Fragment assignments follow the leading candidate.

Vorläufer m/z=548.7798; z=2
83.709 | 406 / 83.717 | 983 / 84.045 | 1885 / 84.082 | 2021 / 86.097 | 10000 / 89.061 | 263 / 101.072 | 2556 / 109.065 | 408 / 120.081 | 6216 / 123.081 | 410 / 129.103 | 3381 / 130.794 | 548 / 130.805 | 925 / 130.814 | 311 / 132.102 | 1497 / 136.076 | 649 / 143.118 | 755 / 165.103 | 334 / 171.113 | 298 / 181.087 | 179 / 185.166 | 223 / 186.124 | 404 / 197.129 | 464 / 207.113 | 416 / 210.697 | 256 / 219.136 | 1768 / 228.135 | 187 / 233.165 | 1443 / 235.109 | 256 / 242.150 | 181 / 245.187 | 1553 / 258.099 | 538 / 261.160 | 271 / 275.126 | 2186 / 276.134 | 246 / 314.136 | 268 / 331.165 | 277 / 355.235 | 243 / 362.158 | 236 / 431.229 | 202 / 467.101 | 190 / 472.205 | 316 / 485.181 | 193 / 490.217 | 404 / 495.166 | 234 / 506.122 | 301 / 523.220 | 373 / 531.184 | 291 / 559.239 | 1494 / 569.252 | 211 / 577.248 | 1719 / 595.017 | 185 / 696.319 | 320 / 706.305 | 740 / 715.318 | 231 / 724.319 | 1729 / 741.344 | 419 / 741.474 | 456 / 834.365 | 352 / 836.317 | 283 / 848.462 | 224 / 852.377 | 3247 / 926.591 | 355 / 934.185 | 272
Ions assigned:
y1 +L 132.10
y2 +L 245.19
b2 +HH 275.13
b3 +S 362.16
b4 +Q 490.22
b5 +S 577.25
b6 +F 724.32
b7 +Q 852.38
y3-H2O 355.24
b4-H2O 472.21
b5-H2O 559.24
b6-H2O 706.31
b7-H2O 834.37
a6 696.32
int SF-CO 207.11
int SF 235.11
int QL 242.15
int FQ 276.13
imm Q-NH3 84.05
imm L/I 86.10
imm Q 101.07
imm F 120.08
Candidates:
#1 HHSQSFQLL, 99%
Theoretical neutral mass: 1095.5461 Da
Error: -1.0 ppm
Bonds covered: 7 of 8
Measured neutral mass: 1095.545 Da

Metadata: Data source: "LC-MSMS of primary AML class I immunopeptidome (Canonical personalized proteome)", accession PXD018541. The sample is from Homo sapiens. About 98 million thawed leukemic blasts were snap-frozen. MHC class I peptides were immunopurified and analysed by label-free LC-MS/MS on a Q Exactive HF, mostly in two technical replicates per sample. Experimental condition: material: leukemic blasts; clinical group: acute myeloid leukemia; extract: MHC class I peptides. No protease step here; the peptides were measured undigested. Instrument: Q Exactive HF.